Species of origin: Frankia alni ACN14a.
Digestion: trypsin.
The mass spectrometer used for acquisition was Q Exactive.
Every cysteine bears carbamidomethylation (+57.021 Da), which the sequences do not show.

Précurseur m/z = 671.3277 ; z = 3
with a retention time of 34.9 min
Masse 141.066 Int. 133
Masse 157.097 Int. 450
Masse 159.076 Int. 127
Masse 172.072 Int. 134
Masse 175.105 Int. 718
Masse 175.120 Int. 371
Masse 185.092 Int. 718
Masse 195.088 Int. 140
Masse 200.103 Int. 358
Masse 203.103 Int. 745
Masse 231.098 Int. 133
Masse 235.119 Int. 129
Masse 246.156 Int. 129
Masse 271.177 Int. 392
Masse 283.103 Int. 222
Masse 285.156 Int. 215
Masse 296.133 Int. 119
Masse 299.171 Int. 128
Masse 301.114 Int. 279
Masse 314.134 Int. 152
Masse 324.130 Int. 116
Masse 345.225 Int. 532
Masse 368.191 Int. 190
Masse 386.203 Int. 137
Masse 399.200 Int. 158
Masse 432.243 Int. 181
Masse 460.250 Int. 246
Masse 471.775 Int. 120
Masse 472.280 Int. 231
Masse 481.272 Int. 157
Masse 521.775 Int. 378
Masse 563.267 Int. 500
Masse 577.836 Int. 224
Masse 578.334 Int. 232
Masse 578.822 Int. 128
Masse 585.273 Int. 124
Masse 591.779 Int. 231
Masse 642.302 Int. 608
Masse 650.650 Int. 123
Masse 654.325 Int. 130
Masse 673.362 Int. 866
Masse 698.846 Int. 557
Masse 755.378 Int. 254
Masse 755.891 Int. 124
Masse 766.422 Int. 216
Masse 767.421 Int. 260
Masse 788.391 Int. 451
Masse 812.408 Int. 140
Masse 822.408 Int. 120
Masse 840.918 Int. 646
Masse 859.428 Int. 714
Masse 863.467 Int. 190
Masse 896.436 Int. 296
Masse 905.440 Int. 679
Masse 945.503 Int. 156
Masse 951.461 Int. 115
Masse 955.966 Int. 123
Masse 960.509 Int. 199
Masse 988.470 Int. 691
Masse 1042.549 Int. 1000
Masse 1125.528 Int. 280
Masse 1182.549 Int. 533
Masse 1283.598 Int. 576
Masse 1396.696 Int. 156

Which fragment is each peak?
141.07  int TG-H2O
157.10  int GV
159.08  int TG
172.07  int GN
175.11  a2
175.12  y1
185.09  b2-H2O
195.09  int GH
203.10  b2
231.10  int TE
246.16  y2
283.10  int EGN-H2O
285.16  int GNL
296.13  int TGH
301.11  int EGN
314.13  b3-H2O
324.13  int GHE
345.23  y3
460.25  y4
563.27  y11++
591.78  y12++
642.30  y13++
673.36  y7
698.85  y14++
788.39  y8
812.41  y16++
840.92  y17++
859.43  y9
896.44  y18-H2O++
905.44  y18++
955.97  y19++
988.47  y10
1125.53  y11
1182.55  y12
1283.60  y13

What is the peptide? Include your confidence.
- TTEGNLLTGHEADGGVDVAR (confidence 99%)